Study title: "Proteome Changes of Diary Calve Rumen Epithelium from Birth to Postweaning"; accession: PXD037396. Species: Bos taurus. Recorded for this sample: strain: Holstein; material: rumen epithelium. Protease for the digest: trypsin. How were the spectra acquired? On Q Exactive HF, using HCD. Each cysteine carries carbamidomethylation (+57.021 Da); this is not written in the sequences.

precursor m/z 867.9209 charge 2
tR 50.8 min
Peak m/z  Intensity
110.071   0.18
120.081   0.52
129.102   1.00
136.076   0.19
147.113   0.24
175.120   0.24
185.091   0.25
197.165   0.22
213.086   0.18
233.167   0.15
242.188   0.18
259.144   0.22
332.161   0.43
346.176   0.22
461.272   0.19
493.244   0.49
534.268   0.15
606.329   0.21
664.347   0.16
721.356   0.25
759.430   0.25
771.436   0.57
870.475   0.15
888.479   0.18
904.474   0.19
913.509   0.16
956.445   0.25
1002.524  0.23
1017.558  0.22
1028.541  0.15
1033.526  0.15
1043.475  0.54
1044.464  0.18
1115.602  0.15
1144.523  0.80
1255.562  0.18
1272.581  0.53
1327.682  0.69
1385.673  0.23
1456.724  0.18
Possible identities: {"TTFLQTSSSTFGGGSTR": "good"}
Modifications: none
Calculated mass: 1733.8220 Da
Error: +3.0 ppm
Share of listed intensity explained: 39%
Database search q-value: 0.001
Observed mass: 1733.827 Da
Order not fixed by the main ion series: T1-F3, S8-F11, G12-T16
Matched peaks: 120.081 [immonium F], 175.120 [y1], 185.091 [b2-18], 259.144 [y2-17], 332.161 [b3-18], 346.176 [y3-17], 534.268 [y6], 956.445 [y10], 1043.475 [y11], 1144.523 [y12], 1255.562 [y13-17], 1272.581 [y13], 1385.673 [y14]